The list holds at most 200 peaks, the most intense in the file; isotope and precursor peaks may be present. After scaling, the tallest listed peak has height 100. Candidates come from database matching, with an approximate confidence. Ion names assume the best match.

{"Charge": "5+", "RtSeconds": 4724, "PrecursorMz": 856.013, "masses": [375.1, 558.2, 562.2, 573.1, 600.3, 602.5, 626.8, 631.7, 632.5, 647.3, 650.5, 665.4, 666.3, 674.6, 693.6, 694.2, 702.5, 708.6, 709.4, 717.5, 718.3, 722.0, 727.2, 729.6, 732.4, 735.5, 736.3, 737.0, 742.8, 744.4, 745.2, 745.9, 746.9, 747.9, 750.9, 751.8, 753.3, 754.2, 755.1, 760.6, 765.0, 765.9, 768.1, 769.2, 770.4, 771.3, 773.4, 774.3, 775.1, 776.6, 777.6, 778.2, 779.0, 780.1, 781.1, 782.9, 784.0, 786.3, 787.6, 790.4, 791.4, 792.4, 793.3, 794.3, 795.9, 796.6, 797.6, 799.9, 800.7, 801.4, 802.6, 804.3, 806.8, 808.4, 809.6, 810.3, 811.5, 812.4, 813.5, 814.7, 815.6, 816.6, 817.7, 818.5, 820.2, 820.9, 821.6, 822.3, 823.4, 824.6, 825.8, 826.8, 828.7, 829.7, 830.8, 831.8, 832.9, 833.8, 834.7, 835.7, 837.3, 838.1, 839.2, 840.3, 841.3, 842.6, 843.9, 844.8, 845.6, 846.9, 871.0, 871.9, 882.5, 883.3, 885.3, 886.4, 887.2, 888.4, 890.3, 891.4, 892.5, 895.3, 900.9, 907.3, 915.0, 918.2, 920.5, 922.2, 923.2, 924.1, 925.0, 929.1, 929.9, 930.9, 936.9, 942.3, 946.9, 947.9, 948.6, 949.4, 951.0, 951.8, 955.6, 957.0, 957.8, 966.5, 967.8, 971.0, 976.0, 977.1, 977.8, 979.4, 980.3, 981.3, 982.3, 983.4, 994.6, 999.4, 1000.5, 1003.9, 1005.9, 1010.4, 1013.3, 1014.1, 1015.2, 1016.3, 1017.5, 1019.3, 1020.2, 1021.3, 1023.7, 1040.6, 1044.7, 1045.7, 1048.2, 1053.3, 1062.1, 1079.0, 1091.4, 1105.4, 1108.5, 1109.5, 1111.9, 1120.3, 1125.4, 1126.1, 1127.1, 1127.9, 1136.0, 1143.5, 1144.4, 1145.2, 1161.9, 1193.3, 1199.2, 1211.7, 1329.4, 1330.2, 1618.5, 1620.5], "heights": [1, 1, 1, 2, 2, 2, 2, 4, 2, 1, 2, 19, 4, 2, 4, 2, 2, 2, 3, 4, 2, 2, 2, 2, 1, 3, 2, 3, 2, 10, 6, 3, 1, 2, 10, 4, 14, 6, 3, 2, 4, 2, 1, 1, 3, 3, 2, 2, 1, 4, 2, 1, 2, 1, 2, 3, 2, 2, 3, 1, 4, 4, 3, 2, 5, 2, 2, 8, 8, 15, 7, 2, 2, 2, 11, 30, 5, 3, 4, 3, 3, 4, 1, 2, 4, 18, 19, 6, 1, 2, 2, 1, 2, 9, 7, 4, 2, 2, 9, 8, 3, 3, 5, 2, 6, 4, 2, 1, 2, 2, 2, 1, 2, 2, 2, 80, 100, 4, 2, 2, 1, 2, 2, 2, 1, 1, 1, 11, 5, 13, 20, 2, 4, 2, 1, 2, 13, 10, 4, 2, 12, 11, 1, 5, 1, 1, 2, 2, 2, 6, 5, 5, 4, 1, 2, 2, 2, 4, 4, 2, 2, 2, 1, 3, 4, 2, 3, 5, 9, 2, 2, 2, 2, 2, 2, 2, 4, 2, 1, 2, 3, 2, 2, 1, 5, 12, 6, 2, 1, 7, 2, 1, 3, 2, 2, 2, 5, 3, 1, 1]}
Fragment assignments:
mz,ion
946.9,y(15)++
750.9,y(18)+++
753.3,b(14)++
810.3,b(15)++
665.4,b(12)-H2O++
744.4,b(14)-H2O++
886.4,b(8)-H2O or y(21)+++
Candidates, best first:
1) NSC[Carbamidomethyl]ISGERGEEQSAIPYFPFIPDQPFRVEILC[Carbamidomethyl]EHPR selected as M+1 55%
Observed mass: 4275.029 Da (M+1 peak)

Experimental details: Digestion protease: trypsin. Fragmentation by CID. The fragment scans are low resolution (about ±0.5 m/z).